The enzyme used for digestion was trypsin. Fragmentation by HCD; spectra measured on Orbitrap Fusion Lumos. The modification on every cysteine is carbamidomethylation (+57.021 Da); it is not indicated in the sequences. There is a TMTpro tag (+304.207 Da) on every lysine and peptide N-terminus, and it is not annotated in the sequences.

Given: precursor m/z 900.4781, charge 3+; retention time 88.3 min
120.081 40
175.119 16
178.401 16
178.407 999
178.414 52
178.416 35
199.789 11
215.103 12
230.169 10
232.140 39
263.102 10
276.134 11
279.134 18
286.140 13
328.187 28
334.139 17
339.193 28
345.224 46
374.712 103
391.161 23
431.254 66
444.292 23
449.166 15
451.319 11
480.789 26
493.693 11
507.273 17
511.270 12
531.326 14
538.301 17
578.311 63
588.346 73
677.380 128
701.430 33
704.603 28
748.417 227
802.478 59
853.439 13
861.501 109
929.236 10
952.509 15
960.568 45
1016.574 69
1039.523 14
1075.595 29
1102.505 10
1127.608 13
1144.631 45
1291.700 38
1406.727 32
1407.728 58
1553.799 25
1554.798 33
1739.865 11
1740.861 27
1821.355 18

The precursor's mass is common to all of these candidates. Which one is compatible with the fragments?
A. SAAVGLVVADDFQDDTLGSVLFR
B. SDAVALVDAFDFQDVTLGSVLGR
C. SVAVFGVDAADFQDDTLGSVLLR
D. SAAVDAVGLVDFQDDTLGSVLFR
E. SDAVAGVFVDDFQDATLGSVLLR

Choice B, SDAVALVDAFDFQDVTLGSVLGR. b and y ion matches: 1 for A, 21 for B, 1 for C, 2 for D and 5 for E.

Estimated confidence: firm
Fragment matches: 120.081 Imm-F; 175.119 y1; 215.103 VD internal; 232.140 y2; 263.102 FD internal; 276.134 FQ internal; 286.140 DAV internal; 328.187 LVD internal; 334.139 DAF internal; 345.224 y3; 391.161 DFQ internal; 444.292 y4; 449.166 DAFD internal; 507.273 b2; 531.326 y5; 578.311 b3; 588.346 y6; 677.380 b4; 701.430 y7; 748.417 b5; 802.478 y8; 861.501 b6; 960.568 b7; 1016.574 y10; 1075.595 b8; 1127.608 y11-NH3; 1144.631 y11; 1291.700 y12; 1406.727 y13; 1553.799 y14; 1554.798 y14 isotope; 1739.865 y16